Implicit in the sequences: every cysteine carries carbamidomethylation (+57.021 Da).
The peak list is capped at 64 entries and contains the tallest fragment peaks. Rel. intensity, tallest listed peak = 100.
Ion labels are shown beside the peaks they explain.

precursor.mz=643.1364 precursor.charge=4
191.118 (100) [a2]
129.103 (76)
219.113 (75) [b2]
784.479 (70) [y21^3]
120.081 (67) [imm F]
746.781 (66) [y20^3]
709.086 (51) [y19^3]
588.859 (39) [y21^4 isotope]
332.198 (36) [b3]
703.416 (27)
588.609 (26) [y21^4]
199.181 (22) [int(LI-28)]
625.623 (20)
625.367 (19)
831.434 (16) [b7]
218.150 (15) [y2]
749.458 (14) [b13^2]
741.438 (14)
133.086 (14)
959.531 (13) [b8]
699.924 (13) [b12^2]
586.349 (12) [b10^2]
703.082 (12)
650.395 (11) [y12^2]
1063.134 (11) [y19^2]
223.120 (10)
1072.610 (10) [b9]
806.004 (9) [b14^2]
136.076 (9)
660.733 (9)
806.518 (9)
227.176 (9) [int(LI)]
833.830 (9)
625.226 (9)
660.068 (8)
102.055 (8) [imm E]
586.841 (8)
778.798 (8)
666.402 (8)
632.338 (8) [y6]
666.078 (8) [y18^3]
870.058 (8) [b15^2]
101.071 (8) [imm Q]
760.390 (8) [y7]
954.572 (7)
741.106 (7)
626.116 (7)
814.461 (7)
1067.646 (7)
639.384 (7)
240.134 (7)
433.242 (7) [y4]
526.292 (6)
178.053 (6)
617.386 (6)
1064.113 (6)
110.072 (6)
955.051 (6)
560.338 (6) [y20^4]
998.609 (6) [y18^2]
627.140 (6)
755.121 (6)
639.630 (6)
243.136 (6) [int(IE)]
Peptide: AFLIEEQKIVVKVLKAQAQSQKA
Probability: 99%
Modifications: none
Precursor error: +6.3 ppm
Matched intensity: 67%
Backbone bonds with an ion: 17 of 22
Order not fixed by the main ion series: A1-F2, E6-Q7, A18-Q19, S20-Q21, K22-A23

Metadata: The sample comes from Homo sapiens. The sample: genotype: wild type. These peptides were analyzed without prior protease digestion. Acquisition instrument: Orbitrap Exploris 480.